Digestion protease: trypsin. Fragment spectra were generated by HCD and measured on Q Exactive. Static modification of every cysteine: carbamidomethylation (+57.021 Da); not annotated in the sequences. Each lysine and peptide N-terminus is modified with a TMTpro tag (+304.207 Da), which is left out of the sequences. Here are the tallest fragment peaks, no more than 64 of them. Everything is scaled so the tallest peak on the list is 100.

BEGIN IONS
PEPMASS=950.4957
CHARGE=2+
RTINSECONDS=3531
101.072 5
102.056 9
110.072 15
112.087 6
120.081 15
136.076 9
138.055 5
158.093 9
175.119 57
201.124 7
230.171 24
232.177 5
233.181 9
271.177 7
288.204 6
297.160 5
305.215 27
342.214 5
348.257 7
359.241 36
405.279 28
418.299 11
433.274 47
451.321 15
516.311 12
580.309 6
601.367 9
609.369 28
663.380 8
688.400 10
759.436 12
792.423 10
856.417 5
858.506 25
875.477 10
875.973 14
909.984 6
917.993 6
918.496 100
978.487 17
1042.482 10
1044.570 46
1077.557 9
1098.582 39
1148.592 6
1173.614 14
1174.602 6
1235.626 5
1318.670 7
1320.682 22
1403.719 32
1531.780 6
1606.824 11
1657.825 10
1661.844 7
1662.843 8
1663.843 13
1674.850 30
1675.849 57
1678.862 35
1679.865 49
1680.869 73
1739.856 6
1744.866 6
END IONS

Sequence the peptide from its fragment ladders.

Precursor neutral mass is 1898.977 Da (m/z 950.4957, charge state 2+).

y series, read from the C-terminus, beginning at water plus a proton (19.018):
y1 175.119: +156.101 = R
y2 288.204: +113.085 = L/I
y3 359.241: +71.037 = A
y5 601.367: +242.126 = a gap (could be E + L/I, in either order)
y6 688.400: +87.033 = S
y7 759.436: +71.036 = A
y8 858.506: +99.070 = V
y? 1044.570: +186.064 = a gap (could be W, or A + D, or E + G, in either order)
y? 1173.614: +129.044 = E
y? 1320.682: +147.068 = F
Step from the final y ion to the whole peptide (MH+): 579.30 = a gap (could be M(+15.99) + Q, after taking off the terminal +304.21, in either order)

The b ladder begins at 1.007 (a proton) and is read from the N-terminus:
b1 433.274: +432.267 = Q with the terminal +304.21
b2 580.309: +147.035 = M(+15.99)
b4 856.417: +276.108 = a gap (could be E + F, in either order)
b? 1042.482: +186.065 = a gap (could be W, or A + D, or E + G, in either order)

What the steps support is QM[Oxidation]FE[186.065 Da]VAS[242.126 Da]ALR; they leave the rest open. Read L as L or I.

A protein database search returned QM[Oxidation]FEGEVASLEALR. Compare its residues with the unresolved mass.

186.065 = GE (calculated 186.064)
242.126 = LE (calculated 242.127)
Calculated mass 1898.973 Da; observed 1898.977 Da.

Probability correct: 99%
Labelled peaks: 918.496 (p-CH4SO 2+), 175.119 (y1), 433.274 (b1), 1044.570 (y10), 359.241 (y3), 1403.719 (y13-CH4SO), 405.279 (a1), 305.215 (tag ion), 858.506 (y8), 1320.682 (y12), 978.487 (b6-CH4SO), 120.081 (immonium F), 1173.614 (y11), 516.311 (b2-CH4SO), 759.436 (y7), 792.423 (b4-CH4SO), 688.400 (y6), 1042.482 (b6), 102.056 (immonium E), 601.367 (y5), 158.093 (y1-NH3), 1077.557 (b7-CH4SO), 663.380 (b3-CH4SO), 271.177 (y2-NH3), 580.309 (b2), 288.204 (y2), 112.087 (immonium R-NH3), 1148.592 (b8-CH4SO), 856.417 (b4), 101.072 (immonium Q), 342.214 (y3-NH3), 1235.626 (b9-CH4SO)